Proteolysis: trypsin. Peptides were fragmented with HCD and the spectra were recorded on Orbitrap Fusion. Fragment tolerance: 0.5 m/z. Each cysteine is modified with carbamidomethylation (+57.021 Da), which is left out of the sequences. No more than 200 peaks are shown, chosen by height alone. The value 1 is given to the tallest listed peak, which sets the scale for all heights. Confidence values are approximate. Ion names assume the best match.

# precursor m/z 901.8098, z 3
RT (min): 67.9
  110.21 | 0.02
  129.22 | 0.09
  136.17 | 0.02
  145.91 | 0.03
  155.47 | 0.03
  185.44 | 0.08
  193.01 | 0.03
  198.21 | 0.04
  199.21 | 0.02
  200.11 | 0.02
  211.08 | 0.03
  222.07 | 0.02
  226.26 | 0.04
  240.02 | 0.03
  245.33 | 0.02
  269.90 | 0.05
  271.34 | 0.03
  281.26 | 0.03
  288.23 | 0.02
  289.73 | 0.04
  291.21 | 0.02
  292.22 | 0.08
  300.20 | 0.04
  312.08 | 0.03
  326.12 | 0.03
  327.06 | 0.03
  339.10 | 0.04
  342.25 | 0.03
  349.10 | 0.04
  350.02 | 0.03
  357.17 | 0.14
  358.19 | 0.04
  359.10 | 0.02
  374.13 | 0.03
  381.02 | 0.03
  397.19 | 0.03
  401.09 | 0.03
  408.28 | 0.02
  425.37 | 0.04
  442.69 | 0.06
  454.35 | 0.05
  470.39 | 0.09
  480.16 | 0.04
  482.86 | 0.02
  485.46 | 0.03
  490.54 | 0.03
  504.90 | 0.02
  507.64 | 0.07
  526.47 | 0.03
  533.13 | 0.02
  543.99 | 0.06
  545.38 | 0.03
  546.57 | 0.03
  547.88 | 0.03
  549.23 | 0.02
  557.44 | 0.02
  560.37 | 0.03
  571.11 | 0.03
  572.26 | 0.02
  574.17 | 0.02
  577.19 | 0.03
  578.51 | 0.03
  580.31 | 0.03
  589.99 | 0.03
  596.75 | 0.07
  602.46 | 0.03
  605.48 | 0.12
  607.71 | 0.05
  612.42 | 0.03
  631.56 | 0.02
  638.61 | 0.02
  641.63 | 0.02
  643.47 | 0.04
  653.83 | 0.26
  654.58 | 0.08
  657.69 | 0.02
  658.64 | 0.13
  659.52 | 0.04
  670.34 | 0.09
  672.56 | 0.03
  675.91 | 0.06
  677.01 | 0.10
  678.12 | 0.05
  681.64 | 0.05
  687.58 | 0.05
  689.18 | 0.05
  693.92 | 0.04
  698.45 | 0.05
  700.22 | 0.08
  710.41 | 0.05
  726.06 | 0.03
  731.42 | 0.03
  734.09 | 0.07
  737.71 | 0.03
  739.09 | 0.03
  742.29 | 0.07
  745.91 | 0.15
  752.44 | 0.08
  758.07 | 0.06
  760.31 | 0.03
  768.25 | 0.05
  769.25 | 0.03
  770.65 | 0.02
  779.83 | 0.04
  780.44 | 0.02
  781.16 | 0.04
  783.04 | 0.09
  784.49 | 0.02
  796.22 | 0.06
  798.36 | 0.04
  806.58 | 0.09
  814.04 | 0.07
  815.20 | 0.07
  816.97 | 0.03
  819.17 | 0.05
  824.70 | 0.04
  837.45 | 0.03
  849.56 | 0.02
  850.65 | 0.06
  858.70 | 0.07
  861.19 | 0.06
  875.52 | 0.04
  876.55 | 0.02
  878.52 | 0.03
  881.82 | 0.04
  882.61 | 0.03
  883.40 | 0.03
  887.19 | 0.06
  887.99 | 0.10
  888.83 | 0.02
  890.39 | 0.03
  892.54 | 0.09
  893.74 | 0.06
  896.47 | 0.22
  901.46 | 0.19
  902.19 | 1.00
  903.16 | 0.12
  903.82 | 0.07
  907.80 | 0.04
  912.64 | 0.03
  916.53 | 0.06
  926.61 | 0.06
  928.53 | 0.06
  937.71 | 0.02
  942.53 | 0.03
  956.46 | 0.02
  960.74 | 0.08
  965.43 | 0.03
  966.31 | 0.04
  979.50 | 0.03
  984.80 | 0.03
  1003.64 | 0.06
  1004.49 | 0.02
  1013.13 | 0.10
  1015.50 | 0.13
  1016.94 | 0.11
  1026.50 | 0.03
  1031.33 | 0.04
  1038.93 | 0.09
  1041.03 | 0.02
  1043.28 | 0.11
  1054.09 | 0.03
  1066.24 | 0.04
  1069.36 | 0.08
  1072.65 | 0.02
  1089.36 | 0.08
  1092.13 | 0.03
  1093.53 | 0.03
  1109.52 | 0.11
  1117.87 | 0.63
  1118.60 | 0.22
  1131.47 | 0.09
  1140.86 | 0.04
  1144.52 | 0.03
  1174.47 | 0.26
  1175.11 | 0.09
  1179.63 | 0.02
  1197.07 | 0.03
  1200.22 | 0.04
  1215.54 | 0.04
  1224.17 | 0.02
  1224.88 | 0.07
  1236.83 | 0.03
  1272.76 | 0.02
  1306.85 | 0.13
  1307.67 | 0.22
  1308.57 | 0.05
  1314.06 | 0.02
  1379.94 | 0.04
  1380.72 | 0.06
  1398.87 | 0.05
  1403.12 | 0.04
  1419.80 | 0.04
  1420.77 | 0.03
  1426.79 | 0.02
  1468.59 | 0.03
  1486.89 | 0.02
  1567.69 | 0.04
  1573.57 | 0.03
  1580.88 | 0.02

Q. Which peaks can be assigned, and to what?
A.
- 760.31: y7
- 861.19: y8 +T
- 1015.50: y10 +GP
- 605.48: y12²⁺ +GH
- 653.83: y13²⁺ +P
- 1419.80: y14 +I
- 710.41: y14²⁺
- 926.61: y18²⁺
- 1069.36: y21²⁺ +LGD
- 1117.87: y22²⁺ +P
- 1174.47: y23²⁺ +L
- 357.17: b3 +EKV
- 470.39: b4 +L
- 742.29: y7-H2O
- 1003.64: y20-H2O²⁺
- 1109.52: a11 or y22-NH3²⁺
- 358.19: b3 isotope
- 1420.77: y14 isotope

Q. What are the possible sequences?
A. EKVLPLGDDVAFIPGHGPTGTLGQER, almost certain